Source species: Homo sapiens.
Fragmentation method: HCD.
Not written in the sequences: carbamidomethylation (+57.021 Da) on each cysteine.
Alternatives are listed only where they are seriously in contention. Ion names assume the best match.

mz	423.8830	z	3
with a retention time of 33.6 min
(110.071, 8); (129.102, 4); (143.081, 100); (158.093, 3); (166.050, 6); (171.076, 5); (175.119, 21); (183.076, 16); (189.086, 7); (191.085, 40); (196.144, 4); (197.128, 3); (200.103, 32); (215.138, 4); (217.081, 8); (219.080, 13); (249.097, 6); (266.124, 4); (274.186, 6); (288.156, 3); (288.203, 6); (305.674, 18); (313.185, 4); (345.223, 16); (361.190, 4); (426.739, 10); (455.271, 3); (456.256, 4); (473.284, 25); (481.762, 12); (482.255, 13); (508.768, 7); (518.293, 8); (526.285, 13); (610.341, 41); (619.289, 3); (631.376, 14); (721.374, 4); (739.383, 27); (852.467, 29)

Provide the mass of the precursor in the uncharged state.
It comes to 1268.627 Da, via (m/z − 1.00728) × 3.

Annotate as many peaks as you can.
175.119 (y1), 274.186 (y2), 345.223 (y3), 473.284 (y4), 610.341 (y5), 305.674 (y5²⁺), 739.383 (y6), 852.467 (y7), 426.739 (y7²⁺), 526.285 (y9²⁺), 219.080 (b2), 158.093 (y1-NH3), 455.271 (y4-H2O), 456.256 (y4-NH3), 721.374 (y6-H2O), 361.190 (y6-H2O²⁺), 481.762 (y8-H2O²⁺), 482.255 (y8-NH3²⁺), 191.085 (a2), 200.103 (AQ internal), 266.124 (HQ internal), 313.185 (AQL internal), 110.071 (imm(H))

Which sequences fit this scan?
1. SMAQLEHQAVR - confident